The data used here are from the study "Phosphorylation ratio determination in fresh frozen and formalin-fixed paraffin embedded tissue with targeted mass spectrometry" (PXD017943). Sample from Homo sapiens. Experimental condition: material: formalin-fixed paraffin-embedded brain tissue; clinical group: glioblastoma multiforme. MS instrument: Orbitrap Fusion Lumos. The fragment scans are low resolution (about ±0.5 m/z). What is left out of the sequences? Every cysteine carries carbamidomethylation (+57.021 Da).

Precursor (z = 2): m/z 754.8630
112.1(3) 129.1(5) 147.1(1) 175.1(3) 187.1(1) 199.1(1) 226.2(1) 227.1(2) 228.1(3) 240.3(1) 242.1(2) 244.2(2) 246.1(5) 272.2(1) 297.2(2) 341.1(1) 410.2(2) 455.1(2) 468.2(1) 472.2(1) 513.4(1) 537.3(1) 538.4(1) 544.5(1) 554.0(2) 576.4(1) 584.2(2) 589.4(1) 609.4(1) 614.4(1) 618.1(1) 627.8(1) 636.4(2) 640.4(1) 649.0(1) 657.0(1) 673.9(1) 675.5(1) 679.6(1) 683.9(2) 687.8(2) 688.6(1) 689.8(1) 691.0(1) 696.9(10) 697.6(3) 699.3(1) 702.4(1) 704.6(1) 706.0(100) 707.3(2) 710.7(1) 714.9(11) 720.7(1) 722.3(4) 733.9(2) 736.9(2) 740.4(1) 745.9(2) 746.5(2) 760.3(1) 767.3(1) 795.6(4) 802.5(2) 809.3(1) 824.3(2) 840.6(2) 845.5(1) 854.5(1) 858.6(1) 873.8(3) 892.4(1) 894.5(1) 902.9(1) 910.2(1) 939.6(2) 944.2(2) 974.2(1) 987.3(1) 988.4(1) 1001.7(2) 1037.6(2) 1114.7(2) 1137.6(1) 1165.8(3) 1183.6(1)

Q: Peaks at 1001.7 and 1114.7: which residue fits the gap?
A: A difference of 113.0 is observed; it matches leucine or isoleucine (L/I), residue mass 113.1.

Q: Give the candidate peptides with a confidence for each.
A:
1) RAS(+79.97)LQASTAAPEAR | firm

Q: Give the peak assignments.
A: 175.1 is y1, 246.1 is y2, 802.5 is y8, 1001.7 is y10, 1114.7 is y11, 707.3 is b6, 297.2 is b3-H3PO4, 410.2 is b4-H3PO4, 538.4 is b5-H3PO4, 609.4 is b6-H3PO4, 1165.8 is b12-H3PO4, 129.1 is a1, 706.0 is precursor-H3PO4 2+

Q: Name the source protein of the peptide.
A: AMP deaminase 2 (AMPD2, Q01433), residues 20 to 33.

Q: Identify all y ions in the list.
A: y1, y2, y8, y10 and y11.